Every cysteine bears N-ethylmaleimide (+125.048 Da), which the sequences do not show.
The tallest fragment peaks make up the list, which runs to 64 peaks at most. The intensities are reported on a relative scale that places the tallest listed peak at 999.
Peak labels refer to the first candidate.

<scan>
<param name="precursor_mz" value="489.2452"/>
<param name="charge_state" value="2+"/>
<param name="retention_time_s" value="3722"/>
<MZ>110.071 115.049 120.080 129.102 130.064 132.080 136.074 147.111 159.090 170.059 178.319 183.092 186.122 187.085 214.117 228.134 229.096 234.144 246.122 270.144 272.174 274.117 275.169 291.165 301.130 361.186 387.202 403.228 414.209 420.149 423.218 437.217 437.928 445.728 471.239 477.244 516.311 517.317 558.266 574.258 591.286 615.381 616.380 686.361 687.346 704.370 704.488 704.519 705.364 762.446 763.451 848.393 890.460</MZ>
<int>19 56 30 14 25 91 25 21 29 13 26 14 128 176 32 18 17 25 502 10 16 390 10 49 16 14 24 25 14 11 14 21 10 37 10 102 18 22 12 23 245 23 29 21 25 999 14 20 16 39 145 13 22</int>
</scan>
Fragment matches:
y_1+ +K 147.111
y_2+ +S 234.144
y_3+ +G 291.165
y_4+ +W 477.244
y_5+ +N 591.286
y_6+ +L 704.370
y_7++ +W 445.728
b_2+ +SW 274.117
b_3+ +L 387.202
y_1-H2O+ 129.102
y_5-NH3+ 574.258
y_6-H2O+ 686.361
y_6-NH3+ 687.346
y_7-NH3++ 437.217
a_2+ 246.122
internal-LN 228.134
internal-NW 301.130
internal-WLN 414.209
imm W 159.090
Putative peptide: SWLNWGSK
How sure: 99%
Other contenders: nothing close
Elemental formula: C46H64N12O12; Monoisotopic mass: 976.4767 Da; Error: -0.8 ppm; Matched intensity: 69%; Measured neutral mass: 976.476 Da; Order not fixed by the main ion series: none

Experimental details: Species listed for the study: Yarrowia lipolytica and Rhodotorula toruloides. Sample details: strain: IFO0880; material: cells; method: label-free data-dependent acquisition, Orbitrap Fusion Lumos. Proteins were proteolysed with trypsin. Peptides were fragmented with HCD.